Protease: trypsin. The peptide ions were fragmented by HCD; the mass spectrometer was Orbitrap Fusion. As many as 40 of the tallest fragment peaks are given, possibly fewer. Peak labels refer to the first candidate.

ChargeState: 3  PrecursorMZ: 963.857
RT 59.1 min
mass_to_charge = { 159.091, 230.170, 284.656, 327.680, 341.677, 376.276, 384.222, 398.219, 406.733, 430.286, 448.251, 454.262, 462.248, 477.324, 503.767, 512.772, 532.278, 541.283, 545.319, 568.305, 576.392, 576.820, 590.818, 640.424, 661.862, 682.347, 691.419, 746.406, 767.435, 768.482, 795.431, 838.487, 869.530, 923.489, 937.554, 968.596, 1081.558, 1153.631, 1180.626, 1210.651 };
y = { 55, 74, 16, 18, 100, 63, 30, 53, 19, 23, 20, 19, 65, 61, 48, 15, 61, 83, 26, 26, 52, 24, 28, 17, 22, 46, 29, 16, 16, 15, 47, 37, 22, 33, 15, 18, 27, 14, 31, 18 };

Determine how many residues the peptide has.
22 residues in total.

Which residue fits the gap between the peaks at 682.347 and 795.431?
gap=113.084; residue=leucine or isoleucine (L/I); residue mass=113.084

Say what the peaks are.
376.276 [y1 +K(+229.16)], 477.324 [y2 +T], 576.392 [y3 +V], 691.419 [y4 +D], 838.487 [y5 +F], 937.554 [y6 +V], 1153.631 [y8 +SE], 1210.651 [y9 +G], 454.262 [b2 +(+229.16)-SH], 568.305 [b3 +N], 284.656 [b3++], 682.347 [b4 +N], 341.677 [b4++], 795.431 [b5 +L], 398.219 [b5++], 923.489 [b6 +Q], 462.248 [b6++], 512.772 [b7++ +T], 1081.558 [b8 +G], 541.283 [b8++], 1180.626 [b9 +V], 590.818 [b9++], 503.767 [b7-H2O++], 532.278 [b8-H2O++], 767.435 [a5], 159.091 [imm W], 230.170 [cleaved tag]

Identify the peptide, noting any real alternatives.
(+229.16)-SHNNLQTGVWVTLGSEVFDVTK(+229.16) [0.99]